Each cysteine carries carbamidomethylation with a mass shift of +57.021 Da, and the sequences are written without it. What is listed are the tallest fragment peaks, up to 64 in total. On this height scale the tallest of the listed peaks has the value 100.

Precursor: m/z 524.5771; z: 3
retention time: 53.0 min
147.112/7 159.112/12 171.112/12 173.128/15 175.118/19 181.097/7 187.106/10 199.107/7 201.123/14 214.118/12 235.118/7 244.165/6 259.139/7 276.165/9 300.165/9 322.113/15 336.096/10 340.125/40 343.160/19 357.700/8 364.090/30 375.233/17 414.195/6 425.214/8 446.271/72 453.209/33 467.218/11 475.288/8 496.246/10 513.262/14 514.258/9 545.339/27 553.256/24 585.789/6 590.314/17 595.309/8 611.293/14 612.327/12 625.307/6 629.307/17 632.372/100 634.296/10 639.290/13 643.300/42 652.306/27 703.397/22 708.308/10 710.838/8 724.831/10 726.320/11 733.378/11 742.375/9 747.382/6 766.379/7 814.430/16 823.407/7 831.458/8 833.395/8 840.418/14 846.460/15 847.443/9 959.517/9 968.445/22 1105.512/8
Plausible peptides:
#1 DSHIWSIEHPTYS | 99%
Chemical formula: C71H98N18O23
Calculated monoisotopic mass: 1570.7052 Da
Precursor error: +2.7 ppm
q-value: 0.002
Observed mass: 1570.709 Da
Termini: one end was not made by the enzyme
Residues the ladder does not order: D1-H3, I7-E8, P10-T11, Y12-S13
Annotation:
643.30  b11-18^2
340.13  b3
453.21  b4
652.31  b11^2
553.26  b9^2
968.45  b8
322.11  b3-18
611.29  a5
639.29  b5
467.22  y4
726.32  b6
724.83  b12-18^2
708.31  b6-18
1105.51  b9
425.21  a4

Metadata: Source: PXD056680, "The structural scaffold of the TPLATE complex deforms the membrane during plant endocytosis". Material from Arabidopsis thaliana was analysed. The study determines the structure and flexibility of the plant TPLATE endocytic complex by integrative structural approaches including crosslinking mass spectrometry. The enzyme used for digestion was trypsin.